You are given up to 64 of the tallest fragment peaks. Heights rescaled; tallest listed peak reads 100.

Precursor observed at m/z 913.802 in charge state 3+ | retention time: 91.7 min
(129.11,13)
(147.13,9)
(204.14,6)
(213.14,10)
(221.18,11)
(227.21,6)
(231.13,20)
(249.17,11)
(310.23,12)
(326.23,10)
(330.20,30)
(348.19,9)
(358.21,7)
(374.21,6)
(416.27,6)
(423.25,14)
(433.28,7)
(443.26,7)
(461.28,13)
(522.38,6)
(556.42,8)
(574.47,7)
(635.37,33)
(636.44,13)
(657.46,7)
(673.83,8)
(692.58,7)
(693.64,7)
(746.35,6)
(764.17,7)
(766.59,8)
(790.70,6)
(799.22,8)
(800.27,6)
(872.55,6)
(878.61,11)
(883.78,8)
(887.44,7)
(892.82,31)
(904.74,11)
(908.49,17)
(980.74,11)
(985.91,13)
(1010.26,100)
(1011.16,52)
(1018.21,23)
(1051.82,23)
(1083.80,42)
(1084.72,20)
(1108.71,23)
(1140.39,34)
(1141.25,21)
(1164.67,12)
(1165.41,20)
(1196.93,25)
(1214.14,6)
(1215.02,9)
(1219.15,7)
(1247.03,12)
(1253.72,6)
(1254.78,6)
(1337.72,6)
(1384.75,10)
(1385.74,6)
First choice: FTVLLMPNGPM[Oxidation]RITSGPFEPDLYK - 0.55 or FTVLLM[Oxidation]PNGPMRITSGPFEPDLYK - 0.40
The fragments leave the site open.
Taxon: Homo sapiens
Precursor neutral mass: 2738.384 Da
Fragment ions, assuming the first:
ion	m/z
y1-H2O+	129.11
y1+	147.13
a2+	221.18
b2-H2O+ or b4++	231.13
b2+	249.17
y2+	310.23
b3-H2O+	330.20
b3+	348.19
y3+	423.25
a4+	433.28
b4-H2O+	443.26
b4+	461.28
b5-H2O+	556.42
b5+	574.47
y5+	635.37
y5+ iso1	636.44
y6-H2O+	746.35
y15++	883.78
y18++	1018.21
y19++	1083.80
y20++	1140.39
y21++	1196.93
y11+	1253.72
y11+ iso1	1254.78

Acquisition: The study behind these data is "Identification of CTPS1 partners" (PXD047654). Derived from Homo sapiens. Conditions of this sample: strain: HEK293T; material: cells; extract: GFP-Trap immunoprecipitate, on-bead tryptic digest. Digestion of the proteins employed trypsin. Instrument used: Orbitrap Fusion. Fragmentation used: HCD. Fragments were measured at unit resolution, so match them within 0.5 m/z.